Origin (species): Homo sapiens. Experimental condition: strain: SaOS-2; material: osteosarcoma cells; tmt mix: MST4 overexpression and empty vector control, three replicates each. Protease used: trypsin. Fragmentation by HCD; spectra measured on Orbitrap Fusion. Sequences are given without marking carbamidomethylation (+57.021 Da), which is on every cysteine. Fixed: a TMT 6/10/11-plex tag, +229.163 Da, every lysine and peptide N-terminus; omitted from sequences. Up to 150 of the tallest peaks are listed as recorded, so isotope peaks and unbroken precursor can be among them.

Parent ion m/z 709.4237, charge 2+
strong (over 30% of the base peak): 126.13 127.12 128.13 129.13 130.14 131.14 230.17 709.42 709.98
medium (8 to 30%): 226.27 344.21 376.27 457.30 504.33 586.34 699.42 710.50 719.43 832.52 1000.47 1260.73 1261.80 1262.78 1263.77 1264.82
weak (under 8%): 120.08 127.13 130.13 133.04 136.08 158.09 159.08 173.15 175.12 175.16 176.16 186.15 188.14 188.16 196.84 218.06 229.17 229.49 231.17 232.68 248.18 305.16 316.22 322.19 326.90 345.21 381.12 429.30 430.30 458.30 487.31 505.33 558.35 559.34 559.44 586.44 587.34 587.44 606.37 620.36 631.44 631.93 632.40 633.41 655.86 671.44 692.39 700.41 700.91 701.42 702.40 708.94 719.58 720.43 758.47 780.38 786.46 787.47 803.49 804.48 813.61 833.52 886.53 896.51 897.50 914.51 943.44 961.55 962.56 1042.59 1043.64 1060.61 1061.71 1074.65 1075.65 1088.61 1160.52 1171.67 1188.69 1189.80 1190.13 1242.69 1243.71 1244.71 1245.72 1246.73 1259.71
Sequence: NLEISQQK
Certainty: near certain, 99%
Molecular formula: C56[13C]8H110N14[15N]2O19
Calculated monoisotopic mass: 1416.8342 Da
Organism: Homo sapiens
Measured neutral mass: 1416.833 Da
Order not shown by the fragments: none
Fragment matches: y1 at 376.27, y2 at 504.33, y3 at 632.40, y4 at 719.43, y5 at 832.52, y6 at 961.55, y7 at 1074.65, b1 at 344.21, b2 at 457.30, b3 at 586.34, b4 at 699.42, b5 at 786.46, b6 at 914.51, b7 at 1042.59, y2-NH3 at 487.31, y4-H2O at 701.42, y4-NH3 at 702.40, b6-H2O at 896.51, b6-NH3 at 897.50, a1 at 316.22, a2 at 429.30, a3 at 558.35, a5 at 758.47, precursor-H2O^2 at 700.41, precursor-NH3^2 at 700.91, tag ion at 230.17, tag reporter at 126.13, tag reporter at 127.12, tag reporter at 127.13, tag reporter at 128.13, tag reporter at 129.13, tag reporter at 130.13, tag reporter at 130.14, tag reporter at 131.14, tag ion 13C at 231.17, a2 13C at 430.30, b2 13C at 458.30, b3 13C at 587.34, y3 13C at 633.41, y4 13C at 720.43, b5 13C at 787.47, y5 13C at 833.52, y7 13C at 1075.65